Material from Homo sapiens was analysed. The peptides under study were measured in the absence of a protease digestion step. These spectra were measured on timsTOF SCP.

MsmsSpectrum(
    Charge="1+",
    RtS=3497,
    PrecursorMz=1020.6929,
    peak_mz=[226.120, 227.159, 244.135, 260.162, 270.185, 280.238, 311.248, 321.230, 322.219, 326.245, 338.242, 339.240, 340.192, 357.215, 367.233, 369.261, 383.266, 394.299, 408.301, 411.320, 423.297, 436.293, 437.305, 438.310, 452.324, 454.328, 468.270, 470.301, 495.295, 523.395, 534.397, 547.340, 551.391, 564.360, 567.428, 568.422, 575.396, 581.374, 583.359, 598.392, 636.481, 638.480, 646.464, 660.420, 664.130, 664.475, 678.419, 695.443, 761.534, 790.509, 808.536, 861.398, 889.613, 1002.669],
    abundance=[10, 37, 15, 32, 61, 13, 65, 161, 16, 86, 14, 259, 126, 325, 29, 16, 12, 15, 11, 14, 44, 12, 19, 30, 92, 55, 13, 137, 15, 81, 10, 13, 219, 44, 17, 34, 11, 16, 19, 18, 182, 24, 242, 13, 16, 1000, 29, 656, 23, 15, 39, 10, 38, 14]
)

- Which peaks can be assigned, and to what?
  226.120 int(PQ), 260.162 y2, 326.245 b3, 339.240 int(IPK), 357.215 y3, 423.297 b4, 436.293 int(PKLP), 452.324 int(LIPK), 470.301 y4, 523.395 a5, 551.391 b5, 564.360 int(PKLPQ), 581.374 y5-NH3, 598.392 y5, 636.481 a6, 646.464 b6-H2O, 664.475 b6, 678.419 y6-NH3, 695.443 y6, 761.534 b7, 808.536 y7, 889.613 b8, 1002.669 precursor-H2O

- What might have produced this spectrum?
  VLIPKLPQL
Confidence in the match: 0.99

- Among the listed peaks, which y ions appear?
  y2, y3, y4, y5, y6 and y7.

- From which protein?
  ORM1-like protein 3 (ORMDL3, Q8N138), residues 134 to 142.

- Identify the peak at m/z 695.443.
  That's y6 at m/z 695.443, in other words the last 6 residues (PKLPQL), charge 1+.